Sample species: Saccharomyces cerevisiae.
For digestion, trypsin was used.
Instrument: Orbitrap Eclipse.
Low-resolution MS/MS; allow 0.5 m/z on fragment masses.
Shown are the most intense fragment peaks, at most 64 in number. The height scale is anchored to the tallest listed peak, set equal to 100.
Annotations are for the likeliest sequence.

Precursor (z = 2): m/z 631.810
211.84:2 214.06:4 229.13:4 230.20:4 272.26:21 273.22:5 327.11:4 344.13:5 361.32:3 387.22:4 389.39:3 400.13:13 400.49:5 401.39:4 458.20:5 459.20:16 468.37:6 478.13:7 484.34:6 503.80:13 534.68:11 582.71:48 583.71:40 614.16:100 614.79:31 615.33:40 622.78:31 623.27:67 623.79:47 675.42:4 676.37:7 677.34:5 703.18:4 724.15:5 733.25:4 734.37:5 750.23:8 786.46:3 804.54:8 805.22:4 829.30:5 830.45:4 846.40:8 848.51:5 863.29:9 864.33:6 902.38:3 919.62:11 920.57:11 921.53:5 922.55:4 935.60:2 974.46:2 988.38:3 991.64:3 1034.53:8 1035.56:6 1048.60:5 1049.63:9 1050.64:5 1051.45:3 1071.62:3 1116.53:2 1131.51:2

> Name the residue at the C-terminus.
R, arginine.

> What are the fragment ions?
* 229.13 = b2+
* 272.26 = y2+
* 327.11 = b3-NH3+
* 344.13 = b3+
* 400.13 = y3+
* 459.20 = b4+
* 623.27 = precursor-H2O++
* 623.79 = precursor-NH3++
* 676.37 = y5+
* 733.25 = b6-NH3+
* 750.23 = b6+
* 804.54 = y6+
* 846.40 = b7-NH3+
* 863.29 = b7+
* 902.38 = y7-NH3+
* 919.62 = y7+
* 974.46 = b8-NH3+
* 991.64 = b8+
* 1034.53 = y8+
* 1035.56 = y8+ M+1
* 1071.62 = b9-NH3+
* 1131.51 = y9-NH3+

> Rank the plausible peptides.
NNDDQYLKPR
P(correct): 0.99

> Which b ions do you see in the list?
b2, b3, b4, b6, b7 and b8.

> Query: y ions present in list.
y2, y3, y5, y6, y7 and y8.

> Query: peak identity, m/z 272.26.
The m/z 272.26 peak is y2+, meaning the last 2 residues (PR), charge 1+.